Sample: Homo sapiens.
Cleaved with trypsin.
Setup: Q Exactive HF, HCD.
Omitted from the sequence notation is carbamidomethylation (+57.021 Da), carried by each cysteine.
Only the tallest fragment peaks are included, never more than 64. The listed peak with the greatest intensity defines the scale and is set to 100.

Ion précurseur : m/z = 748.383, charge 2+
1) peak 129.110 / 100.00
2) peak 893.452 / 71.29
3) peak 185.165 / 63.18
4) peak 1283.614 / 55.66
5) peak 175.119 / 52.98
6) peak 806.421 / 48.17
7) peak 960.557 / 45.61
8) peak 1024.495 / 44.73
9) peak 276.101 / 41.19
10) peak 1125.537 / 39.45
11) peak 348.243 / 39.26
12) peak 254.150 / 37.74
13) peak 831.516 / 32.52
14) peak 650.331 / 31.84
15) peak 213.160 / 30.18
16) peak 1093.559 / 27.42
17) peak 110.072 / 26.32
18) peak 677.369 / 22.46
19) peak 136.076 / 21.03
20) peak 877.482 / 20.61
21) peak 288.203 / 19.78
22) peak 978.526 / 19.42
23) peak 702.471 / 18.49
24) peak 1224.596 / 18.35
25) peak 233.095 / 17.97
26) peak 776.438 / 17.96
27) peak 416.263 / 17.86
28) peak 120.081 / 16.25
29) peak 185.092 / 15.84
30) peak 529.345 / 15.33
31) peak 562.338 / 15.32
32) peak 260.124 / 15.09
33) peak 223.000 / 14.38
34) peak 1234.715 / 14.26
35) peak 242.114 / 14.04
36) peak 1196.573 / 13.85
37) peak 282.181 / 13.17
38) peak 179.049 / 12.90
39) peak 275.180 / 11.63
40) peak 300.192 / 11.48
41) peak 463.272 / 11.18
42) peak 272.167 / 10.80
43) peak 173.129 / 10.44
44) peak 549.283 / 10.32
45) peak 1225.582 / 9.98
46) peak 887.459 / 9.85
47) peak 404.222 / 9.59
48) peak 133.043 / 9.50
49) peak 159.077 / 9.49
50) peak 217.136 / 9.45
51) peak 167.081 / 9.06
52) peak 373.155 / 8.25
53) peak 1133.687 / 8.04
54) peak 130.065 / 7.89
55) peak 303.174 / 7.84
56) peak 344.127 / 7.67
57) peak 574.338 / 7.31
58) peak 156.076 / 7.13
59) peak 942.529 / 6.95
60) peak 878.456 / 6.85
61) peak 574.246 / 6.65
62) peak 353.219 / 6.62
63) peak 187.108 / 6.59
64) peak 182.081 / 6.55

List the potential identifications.
LVSATMSGVTTCLR [0.99]

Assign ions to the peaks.
| m/z | ion |
|---|---|
| 893.45 | y8 |
| 185.17 | a2 |
| 1283.61 | y12 |
| 175.12 | y1 |
| 806.42 | y7 |
| 1024.50 | y9 |
| 276.10 | internal MSG |
| 1125.54 | y10 |
| 650.33 | y5 |
| 213.16 | b2 |
| 288.20 | y2 |
| 260.12 | internal SAT |
| 242.11 | internal SAT-H2O |
| 1196.57 | y11 |
| 282.18 | b3-H2O |
| 300.19 | b3 |
| 549.28 | y4 |
| 133.04 | immonium C(cam) |
| 353.22 | b4-H2O |

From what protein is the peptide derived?
Tubulin beta-4A chain (TUBB4A, P04350), residues 228 to 241; it is shared, with other genes numbering 6.